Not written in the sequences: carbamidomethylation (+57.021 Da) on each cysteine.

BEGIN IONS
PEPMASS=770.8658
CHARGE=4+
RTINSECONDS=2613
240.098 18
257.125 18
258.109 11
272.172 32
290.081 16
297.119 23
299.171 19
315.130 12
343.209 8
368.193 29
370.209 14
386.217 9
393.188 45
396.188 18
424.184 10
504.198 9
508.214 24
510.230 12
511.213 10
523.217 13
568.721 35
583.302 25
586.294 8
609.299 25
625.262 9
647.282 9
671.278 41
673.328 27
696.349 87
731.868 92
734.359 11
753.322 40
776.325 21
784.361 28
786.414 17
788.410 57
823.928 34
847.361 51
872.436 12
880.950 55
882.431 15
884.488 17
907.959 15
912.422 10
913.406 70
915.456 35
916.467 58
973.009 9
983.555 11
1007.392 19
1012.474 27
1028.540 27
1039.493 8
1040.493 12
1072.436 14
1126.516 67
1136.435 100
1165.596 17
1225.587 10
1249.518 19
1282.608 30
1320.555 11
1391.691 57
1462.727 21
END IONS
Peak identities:
272.172 → y2
386.217 → y3
586.294 → y5
673.328 → y6
786.414 → y7
915.456 → y8
1028.540 → y9
1165.596 → y10
583.302 → y10^2
1391.691 → y12
696.349 → y12^2
1462.727 → y13
731.868 → y13^2
788.410 → y14^2
823.928 → y15^2
880.950 → y16^2
916.467 → y17^2
973.009 → y18^2
647.282 → b5
776.325 → b6
847.361 → b7
424.184 → b7^2
1007.392 → b8
504.198 → b8^2
1136.435 → b9
568.721 → b9^2
1249.518 → b10
625.262 → b10^2
1320.555 → b11
753.322 → b13^2
872.436 → y16-17^2
907.959 → y17-17^2
1072.436 → b9-64
343.209 → a3
257.125 → internal ANA
290.081 → internal CE
297.119 → internal AEN-18
299.171 → internal IAN
315.130 → internal AEN
370.209 → internal IANA
Shortlist:
* VRDM(+15.99)EEACEIANAIAPEHLEISAENPR (99%)
Molecular formula: C127H206N38O47S2; Calculated mass: 3079.4339 Da; Explained intensity: 67%; Source protein: Histidinol dehydrogenase (hisD, Q0K687); Residues: 325-351; Residues whose order the peaks leave open: V1-E5, P16-E17, A23-E24, P26-R27

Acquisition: The sample is from Cupriavidus necator H16. The study asks how the chemolithoautotroph Cupriavidus necator H16 allocates its proteome across growth conditions. Cells were grown in chemostats limited by fructose, formate, succinate or ammonium, with the dilution (growth) rate raised stepwise from 0.05 to 0.25 per hour. Steady-state proteomes were quantified label-free and used to constrain a resource balance analysis model. Sample conditions: strain: H16 (DSM 428); genome: GCA_000009285.2; material: whole cells; setting: chemostat steady state; medium: minimal medium, ammonium limitation (fructose carbon source); dilution rate: 0.20 per hour. Proteins were proteolysed with trypsin. Recorded with HCD fragmentation (instrument: Q Exactive HF).